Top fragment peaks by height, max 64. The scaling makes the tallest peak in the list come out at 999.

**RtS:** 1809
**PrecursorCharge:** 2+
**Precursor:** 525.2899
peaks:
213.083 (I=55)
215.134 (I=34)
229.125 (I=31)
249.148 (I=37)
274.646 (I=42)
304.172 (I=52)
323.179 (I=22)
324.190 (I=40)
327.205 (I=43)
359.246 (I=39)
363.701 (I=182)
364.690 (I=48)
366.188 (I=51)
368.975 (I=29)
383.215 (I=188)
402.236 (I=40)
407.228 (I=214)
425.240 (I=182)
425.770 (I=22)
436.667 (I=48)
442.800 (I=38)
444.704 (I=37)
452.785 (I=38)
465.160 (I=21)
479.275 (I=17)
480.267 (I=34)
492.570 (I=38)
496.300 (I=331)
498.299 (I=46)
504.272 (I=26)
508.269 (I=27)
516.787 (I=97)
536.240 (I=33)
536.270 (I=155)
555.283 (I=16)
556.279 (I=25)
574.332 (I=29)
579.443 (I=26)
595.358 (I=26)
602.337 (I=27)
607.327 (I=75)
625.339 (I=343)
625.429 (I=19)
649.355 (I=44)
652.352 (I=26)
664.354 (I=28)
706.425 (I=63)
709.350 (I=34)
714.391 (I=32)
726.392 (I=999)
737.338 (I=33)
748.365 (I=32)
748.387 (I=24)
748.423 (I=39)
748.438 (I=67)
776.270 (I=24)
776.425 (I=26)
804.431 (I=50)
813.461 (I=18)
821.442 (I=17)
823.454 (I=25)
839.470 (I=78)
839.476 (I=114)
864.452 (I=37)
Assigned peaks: 383.22 is y3, 496.30 is y4, 625.34 is y5, 726.39 is y6, 363.70 is y6++, 839.48 is y7, 324.19 is b3, 425.24 is b4, 804.43 is b7, 366.19 is y3-NH3, 479.28 is y4-NH3, 607.33 is y5-H2O, 304.17 is y5-H2O++, 709.35 is y6-NH3, 407.23 is b4-H2O, 536.27 is b5-H2O, 649.36 is b6-H2O, 516.79 is p-NH3++
Proposed sequence: (pyro)-QVITELHAR
Conf.: 0.99
Other candidates: none
Modifications: cyclisation to pyroglutamate on the N-terminus
Precursor mass error: -1.2 ppm
Share of listed intensity explained: 67%
Bonds covered: 6 of 8
Protein match: 3-isopropylmalate dehydrogenase (leuB, Q9ABN3)
Protein positions: 199-207
Precursor neutral mass: 1048.565 Da
Order not fixed by the main ion series: Q1-V2, A8-R9

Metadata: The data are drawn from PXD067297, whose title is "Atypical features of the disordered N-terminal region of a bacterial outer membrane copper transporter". Source organism: Caulobacter vibrioides NA1000. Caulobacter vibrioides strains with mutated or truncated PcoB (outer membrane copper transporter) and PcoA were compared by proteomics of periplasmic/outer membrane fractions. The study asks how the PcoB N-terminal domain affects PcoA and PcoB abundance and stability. Recorded for this sample: strain: NA1000; medium: PYE. Proteolysis: trypsin. The data come from timsTOF Pro.